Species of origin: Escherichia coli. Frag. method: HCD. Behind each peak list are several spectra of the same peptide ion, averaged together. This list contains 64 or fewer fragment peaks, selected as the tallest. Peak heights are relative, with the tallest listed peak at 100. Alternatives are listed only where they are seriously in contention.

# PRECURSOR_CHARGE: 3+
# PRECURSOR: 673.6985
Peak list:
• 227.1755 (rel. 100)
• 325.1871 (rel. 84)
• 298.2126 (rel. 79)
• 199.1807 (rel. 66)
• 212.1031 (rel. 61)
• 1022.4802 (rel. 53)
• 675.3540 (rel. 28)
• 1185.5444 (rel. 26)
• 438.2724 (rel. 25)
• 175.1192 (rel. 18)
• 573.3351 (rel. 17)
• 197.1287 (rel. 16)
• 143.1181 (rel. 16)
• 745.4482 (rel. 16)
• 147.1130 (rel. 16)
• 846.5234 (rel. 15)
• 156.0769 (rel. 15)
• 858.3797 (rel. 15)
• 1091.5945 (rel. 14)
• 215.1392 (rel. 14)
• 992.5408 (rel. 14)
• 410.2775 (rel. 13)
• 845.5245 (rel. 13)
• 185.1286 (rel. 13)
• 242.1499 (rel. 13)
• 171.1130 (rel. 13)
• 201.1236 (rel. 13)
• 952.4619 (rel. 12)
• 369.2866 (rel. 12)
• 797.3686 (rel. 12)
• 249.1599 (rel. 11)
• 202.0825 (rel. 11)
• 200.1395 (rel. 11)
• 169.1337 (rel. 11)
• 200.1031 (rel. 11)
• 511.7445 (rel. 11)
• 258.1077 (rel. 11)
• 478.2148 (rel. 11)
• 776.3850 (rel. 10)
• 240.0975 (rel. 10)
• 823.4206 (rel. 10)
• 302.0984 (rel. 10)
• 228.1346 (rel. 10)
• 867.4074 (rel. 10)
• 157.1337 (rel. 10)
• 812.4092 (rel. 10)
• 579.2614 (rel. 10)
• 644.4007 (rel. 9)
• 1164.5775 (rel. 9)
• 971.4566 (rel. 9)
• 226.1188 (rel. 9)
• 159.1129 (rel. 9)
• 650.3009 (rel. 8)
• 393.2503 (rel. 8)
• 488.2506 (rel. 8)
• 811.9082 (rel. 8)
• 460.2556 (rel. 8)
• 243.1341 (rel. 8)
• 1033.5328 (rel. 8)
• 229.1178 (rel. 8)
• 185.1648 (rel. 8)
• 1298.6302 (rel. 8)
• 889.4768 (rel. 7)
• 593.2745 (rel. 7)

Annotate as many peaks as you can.
156.0769 -> y1, 199.1807 -> a2, 227.1755 -> b2, 298.2126 -> b3, 325.1871 -> int PNL, 438.2724 -> int PNLI, 478.2148 -> y4, 511.7445 -> y9^2, 579.2614 -> y5, 593.2745 -> y10^2, 650.3009 -> y6, 797.3686 -> y7, 811.9082 -> y14^2, 812.4092 -> y14^2+i, 1022.4802 -> y9, 1185.5444 -> y10, 1298.6302 -> y11

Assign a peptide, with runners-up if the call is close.
LLAVPNLIYPQFATHNAH - confident